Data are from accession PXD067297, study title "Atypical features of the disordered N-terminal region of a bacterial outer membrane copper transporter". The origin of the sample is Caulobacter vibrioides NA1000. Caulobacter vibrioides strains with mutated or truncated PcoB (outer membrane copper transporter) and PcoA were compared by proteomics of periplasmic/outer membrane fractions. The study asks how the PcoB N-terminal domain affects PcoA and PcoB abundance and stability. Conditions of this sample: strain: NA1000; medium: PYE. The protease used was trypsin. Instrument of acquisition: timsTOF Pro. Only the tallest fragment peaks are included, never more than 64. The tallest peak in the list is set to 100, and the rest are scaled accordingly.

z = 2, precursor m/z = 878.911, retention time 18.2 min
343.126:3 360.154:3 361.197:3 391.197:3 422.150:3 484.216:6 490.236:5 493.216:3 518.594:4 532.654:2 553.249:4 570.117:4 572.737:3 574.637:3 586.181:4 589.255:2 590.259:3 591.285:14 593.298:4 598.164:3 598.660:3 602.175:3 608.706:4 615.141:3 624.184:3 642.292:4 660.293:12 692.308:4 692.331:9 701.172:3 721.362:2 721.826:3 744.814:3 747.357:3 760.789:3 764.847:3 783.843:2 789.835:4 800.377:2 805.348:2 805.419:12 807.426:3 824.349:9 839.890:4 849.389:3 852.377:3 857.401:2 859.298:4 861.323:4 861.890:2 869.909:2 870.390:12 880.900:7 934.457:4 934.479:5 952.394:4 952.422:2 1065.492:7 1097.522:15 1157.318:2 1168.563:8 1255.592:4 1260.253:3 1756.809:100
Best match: ASASGQSAYELTTSNNR
Posterior probability: 99%
Chemical formula: C70H113N23O30
Explained intensity: 59%
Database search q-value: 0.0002
Protein: TonB-dependent receptor (CCNA_01859, A0A0H3C8C8)
Specificity: one end was not made by the enzyme
Residues whose order the peaks leave open: A1-Q6, S14-R17
Interpreted peaks: 360.154 (internal SGQS) | 484.216 (b6-H2O) | 490.236 (y4) | 589.255 (b7) | 591.285 (y5) | 660.293 (b8) | 692.331 (y6) | 805.348 (b9-H2O) | 805.419 (y7) | 869.909 (parent-H2O++) | 870.390 (parent-NH3++) | 934.457 (y8) | 952.394 (b10) | 1065.492 (b11) | 1097.522 (y9) | 1168.563 (y10) | 1255.592 (y11) | 1756.809 (parent)